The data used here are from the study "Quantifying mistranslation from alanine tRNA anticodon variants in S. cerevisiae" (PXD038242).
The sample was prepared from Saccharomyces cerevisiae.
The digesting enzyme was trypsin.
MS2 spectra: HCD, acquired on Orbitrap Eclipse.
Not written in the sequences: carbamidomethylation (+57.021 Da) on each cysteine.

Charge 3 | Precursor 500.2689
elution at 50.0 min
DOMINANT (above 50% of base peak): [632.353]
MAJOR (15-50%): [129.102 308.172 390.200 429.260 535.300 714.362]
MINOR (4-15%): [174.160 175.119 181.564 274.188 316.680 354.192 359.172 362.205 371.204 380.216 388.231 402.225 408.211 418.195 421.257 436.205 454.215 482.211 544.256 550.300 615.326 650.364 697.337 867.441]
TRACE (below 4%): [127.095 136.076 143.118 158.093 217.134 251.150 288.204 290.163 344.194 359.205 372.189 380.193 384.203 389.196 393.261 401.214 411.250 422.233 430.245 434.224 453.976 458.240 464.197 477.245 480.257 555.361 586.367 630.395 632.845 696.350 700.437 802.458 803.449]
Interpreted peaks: 143.12 (a(2)) | 158.09 (y(1)-NH3) | 175.12 (y(1)) | 251.15 (int. LH) | 274.19 (y(2)) | 290.16 (b(3)-H2O) | 308.17 (b(3)) | 316.68 (y(5)++) | 359.17 (int. PFN) | 371.20 (y(3)-NH3) | 380.19 (int. HLE) | 388.23 (y(3)) | 393.26 (a(4)) | 421.26 (b(4)) | 434.22 (b(7)++) | 458.24 (int. PFNV) | 535.30 (y(4)) | 550.30 (b(5)) | 615.33 (y(5)-NH3) | 632.35 (y(5)) | 697.34 (b(6)) | 802.46 (y(6)) | 803.45 (b(7)-CH4SO) | 867.44 (b(7))
Suggested sequence: GLHLEM(+15.99)K(+42.01)PFNVR
Probability correct: 99%
PTMs: oxidation on M6 and acetylation on K7; Calculated mass: 1497.7762 Da; Mass error: +5.8 ppm; Matched intensity: 50%; Cleavages seen: 9 of 11; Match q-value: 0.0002; From protein: NADPH-dependent 1-acyldihydroxyacetone phosphate reductase (AYR1, P40471); Taxon: Saccharomyces cerevisiae; Neutral mass: 1497.785 Da